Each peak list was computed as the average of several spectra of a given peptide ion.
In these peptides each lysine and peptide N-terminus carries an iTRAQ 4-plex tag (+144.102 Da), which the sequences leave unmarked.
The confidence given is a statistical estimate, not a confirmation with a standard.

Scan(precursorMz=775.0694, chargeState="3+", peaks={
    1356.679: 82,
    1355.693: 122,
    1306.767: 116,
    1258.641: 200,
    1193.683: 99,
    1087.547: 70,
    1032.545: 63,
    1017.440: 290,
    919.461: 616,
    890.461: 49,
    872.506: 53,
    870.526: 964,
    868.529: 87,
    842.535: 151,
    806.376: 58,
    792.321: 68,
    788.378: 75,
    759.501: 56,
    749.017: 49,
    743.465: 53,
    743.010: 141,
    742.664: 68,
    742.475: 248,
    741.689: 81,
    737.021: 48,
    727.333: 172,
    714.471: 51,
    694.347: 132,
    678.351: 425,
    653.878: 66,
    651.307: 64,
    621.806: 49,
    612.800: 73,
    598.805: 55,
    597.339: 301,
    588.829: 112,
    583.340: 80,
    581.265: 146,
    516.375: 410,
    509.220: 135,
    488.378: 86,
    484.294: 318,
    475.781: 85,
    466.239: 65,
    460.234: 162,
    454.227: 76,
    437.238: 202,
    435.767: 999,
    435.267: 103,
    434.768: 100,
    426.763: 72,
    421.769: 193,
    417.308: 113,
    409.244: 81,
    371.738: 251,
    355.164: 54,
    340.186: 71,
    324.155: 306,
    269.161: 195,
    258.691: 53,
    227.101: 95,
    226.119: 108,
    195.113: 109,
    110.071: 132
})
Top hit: KVPEQPPELPQLDS(ph)QHL
Confidence in the match: 0.99
Molecular formula: C95[13C]6H164N25[15N]2O33P | Monoisotopic mass: 2322.1864 Da | Share of listed intensity explained: 84% | Bonds covered: 9 of 16
Peak annotations:
  110.071 immonium H
  195.113 int. PP
  226.119 int. QP
  227.101 int. PE
  258.691 b2++
  269.161 y2+
  324.155 int. PPE
  340.186 int. PEL
  355.164 int. PEQ
  371.738 b4++
  417.308 b1+
  426.763 b5-H2O++
  435.767 b5++
  437.238 int. PPEL
  454.227 int. VPEQ
  460.234 y8-H3PO4++
  466.239 y4-H3PO4+
  475.781 b6-NH3++
  484.294 b6++
  488.378 a2+
  509.220 y8++
  516.375 b2+
  581.265 y5-H3PO4+
  588.829 b8-NH3++
  597.339 b8++
  653.878 b9++
  678.351 y12-H3PO4++
  694.347 y6-H3PO4+
  714.471 a4+
  727.333 y12++
  742.475 b4+
  792.321 y6+
  842.535 a5+
  870.526 b5+
  919.461 y8-H3PO4+
  1017.440 y8+
  1032.545 y9-H3PO4+
  1087.547 b16-H2O++
  1193.683 b8+
  1258.641 y11-H3PO4+
  1306.767 b9+
  1355.693 y12-H3PO4+
  1356.679 y12-H3PO4+ 13C

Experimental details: This one is from Mus musculus. Frag. method: HCD.